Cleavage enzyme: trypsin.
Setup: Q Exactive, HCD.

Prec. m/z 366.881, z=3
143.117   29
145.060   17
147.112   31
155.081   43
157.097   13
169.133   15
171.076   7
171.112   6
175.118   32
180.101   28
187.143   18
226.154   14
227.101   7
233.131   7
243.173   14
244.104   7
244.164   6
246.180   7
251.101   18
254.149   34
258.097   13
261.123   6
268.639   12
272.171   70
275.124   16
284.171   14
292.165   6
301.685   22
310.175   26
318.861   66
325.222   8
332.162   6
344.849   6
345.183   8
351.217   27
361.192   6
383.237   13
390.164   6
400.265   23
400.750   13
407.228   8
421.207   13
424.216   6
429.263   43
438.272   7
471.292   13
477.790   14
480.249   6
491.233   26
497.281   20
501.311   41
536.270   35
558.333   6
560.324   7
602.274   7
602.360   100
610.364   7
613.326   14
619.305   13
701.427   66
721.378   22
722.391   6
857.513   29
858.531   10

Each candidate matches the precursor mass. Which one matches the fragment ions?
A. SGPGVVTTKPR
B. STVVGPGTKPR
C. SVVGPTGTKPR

Candidate A. Per candidate, the matched b and y ions number 13 for A, 5 for B and 6 for C.

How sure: 0.99
Ion assignments:
ion	m/z
y1	175.118
y2	272.171
y3	400.265
y4	501.311
y5	602.360
y5(2+)	301.685
y6	701.427
y6(2+)	351.217
y7(2+)	400.750
y8	857.513
y8(2+)	429.263
y9(2+)	477.790
y9(3+)	318.861
b2	145.060
y3-NH3	383.237
internal GP	155.081
internal GV	157.097
internal KP	226.154
internal PGV	254.149